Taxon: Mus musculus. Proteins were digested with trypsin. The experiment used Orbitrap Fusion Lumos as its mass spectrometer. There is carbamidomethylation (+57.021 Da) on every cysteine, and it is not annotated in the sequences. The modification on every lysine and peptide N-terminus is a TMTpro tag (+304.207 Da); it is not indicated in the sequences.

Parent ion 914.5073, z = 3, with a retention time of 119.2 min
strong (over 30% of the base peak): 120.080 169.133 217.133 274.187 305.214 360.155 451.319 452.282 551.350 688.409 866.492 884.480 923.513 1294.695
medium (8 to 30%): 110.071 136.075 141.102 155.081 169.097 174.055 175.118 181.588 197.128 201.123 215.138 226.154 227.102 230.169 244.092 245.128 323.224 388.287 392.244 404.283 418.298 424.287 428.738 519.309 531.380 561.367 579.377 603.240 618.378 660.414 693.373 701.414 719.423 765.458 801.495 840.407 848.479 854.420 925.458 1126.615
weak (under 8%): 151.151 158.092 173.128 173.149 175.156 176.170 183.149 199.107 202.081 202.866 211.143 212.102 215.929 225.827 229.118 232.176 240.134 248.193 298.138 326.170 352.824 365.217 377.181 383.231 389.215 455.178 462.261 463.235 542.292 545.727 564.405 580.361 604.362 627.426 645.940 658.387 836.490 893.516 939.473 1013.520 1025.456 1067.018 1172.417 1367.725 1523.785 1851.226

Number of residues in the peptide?
Peptide length = 24 residues.

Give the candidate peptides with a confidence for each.
VDVTFGPVVSAAPALEPEVLGDVR
Estimated probability: 99%
Not ruled out: nothing close

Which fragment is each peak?
175.12 [y1], 274.19 [y2], 389.22 [y3], 658.39 [y6], 884.48 [y8], 1013.52 [y9], 1126.62 [y10], 1294.70 [y12], 404.28 [b1], 519.31 [b2], 618.38 [b3], 719.42 [b4], 866.49 [b5], 923.51 [b6], 158.09 [y1-NH3], 542.29 [y5-NH3], 701.41 [b4-H2O], 848.48 [b5-H2O], 240.13 [AAP internal], 326.17 [PEV internal], 383.23 [PVVS internal], 120.08 [immonium F], 305.21 [intact tag]

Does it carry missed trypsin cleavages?
None.

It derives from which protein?
HAUS augmin-like complex subunit 5 (Haus5, Q9D786), residues 166 to 189.

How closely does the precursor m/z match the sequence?
Error in ppm: +1.1 (calculated m/z 914.5063).